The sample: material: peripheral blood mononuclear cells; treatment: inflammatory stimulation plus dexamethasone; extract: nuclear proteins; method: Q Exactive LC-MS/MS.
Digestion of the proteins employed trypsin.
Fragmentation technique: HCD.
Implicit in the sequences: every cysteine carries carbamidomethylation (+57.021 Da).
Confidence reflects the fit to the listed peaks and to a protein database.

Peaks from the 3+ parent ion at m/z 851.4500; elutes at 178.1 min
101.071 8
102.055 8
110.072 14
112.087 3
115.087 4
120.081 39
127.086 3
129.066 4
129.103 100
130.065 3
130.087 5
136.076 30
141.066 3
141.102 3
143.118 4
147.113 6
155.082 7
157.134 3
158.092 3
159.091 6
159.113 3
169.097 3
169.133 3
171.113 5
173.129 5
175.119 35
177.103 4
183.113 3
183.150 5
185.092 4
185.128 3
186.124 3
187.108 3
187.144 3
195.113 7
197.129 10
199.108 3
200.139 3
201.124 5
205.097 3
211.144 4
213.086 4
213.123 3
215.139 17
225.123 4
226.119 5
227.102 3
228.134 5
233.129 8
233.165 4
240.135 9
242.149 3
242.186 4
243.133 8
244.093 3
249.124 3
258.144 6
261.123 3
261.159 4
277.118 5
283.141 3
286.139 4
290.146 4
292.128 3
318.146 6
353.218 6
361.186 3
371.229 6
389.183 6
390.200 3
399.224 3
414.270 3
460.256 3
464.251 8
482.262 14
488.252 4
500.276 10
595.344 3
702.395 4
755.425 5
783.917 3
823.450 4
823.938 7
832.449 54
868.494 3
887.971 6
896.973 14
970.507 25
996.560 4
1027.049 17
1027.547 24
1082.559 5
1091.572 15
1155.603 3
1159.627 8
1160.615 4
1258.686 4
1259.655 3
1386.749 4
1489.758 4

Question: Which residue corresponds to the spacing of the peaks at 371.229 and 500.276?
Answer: It works out to 129.047, which fits glutamate (E) (residue mass 129.043).

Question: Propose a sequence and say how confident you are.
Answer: ELKELFEPYGAVYQINVLRDR
Conf.: very likely, 90%
Next best: none close

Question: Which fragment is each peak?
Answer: 832.449 = y14^2; 120.081 = imm(F); 175.119 = y1; 136.076 = imm(Y); 970.507 = y16^2; 1027.547 = y17^2 M+1; 1027.049 = y17^2; 215.139 = a2; 1091.572 = y18^2; 896.973 = y15^2; 482.262 = b4-H2O; 500.276 = b4; 240.135 = internal KE-H2O; 1159.627 = y9-NH3; 101.071 = imm(Q); 243.133 = b2; 102.055 = a1; 233.129 = internal PY-CO; 823.938 = y14-NH3^2; 371.229 = b3; 389.183 = internal PYGA; 887.971 = y15-H2O^2; 318.146 = internal PYG; 258.144 = internal KE; 353.218 = b3-H2O; 228.134 = internal IN; 171.113 = internal AV; 1082.559 = y18-H2O^2; 755.425 = y6-NH3; 277.118 = internal FE; 488.252 = internal PYGAV; 143.118 = internal AV-CO; 233.165 = internal LF-CO; 996.560 = y8-NH3; 823.450 = y14-H2O^2; 702.395 = y12^2; 1258.686 = y10-NH3; 242.186 = internal LK; 129.066 = internal GA; 225.123 = b2-H2O; 1386.749 = y12-NH3; 261.159 = internal LF; 290.146 = y2; 261.123 = internal PY; 227.102 = internal EP; 112.087 = imm(R-NH3); 292.128 = internal YQ; 249.124 = internal FE-CO; 158.092 = y1-NH3; 199.108 = internal EP-CO; 242.149 = internal QI; 200.139 = internal IN-CO; 868.494 = y7-NH3; 390.200 = internal ELF; 595.344 = b5-H2O; 783.917 = y13^2

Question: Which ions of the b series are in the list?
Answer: b2, b3 and b4.

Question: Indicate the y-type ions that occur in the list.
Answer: y1, y2, y12, y13, y14, y15, y16, y17 and y18.

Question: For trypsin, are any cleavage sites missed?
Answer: The count is 2, after K3 and R19.

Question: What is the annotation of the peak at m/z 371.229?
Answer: m/z: 371.229 | Ion: b3 | Description: the first 3 residues (ELK), charge 1+